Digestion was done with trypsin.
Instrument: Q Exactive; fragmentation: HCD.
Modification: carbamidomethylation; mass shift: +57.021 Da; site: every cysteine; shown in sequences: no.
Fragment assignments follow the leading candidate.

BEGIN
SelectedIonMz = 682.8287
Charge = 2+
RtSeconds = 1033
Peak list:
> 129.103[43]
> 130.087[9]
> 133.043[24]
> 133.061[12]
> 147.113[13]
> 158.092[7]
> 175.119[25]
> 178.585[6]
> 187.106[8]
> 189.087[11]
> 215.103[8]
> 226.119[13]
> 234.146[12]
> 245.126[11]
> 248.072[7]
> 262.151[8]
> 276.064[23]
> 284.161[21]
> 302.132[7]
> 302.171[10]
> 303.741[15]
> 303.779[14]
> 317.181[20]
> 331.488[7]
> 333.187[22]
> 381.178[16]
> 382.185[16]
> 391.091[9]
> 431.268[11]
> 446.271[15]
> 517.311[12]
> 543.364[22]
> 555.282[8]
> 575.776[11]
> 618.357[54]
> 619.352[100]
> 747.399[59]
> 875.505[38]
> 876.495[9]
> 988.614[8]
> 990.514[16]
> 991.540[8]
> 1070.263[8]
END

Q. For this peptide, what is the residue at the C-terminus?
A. R, that is, arginine.

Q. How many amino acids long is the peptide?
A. Peptide length = 12 residues.

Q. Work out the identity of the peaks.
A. 175.119 [y(1) +R], 262.151 [y(2) +S], 333.187 [y(3) +A], 446.271 [y(4) +I], 517.311 [y(5) +A], 618.357 [y(6) +T], 747.399 [y(7) +E], 875.505 [y(8) +K], 990.514 [y(9) +D], 575.776 [y(10)++ +C], 215.103 [b(2) +VD], 158.092 [y(1)-NH3], 245.126 [y(2)-NH3], 187.106 [a(2)], 302.132 [int. ETA], 391.091 [int. DCD], 133.043 [imm C(cam)]

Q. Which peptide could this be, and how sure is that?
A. VDCDKETAIASR
Chance of being right: 0.99

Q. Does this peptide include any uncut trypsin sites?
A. The missed-cleavage count is 1, with no cut after K5.

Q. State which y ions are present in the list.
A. y1, y2, y3, y4, y5, y6, y7, y8, y9 and y10.

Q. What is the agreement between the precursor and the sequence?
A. The calculated value is m/z 682.8274, and the resulting error is +2.0 ppm.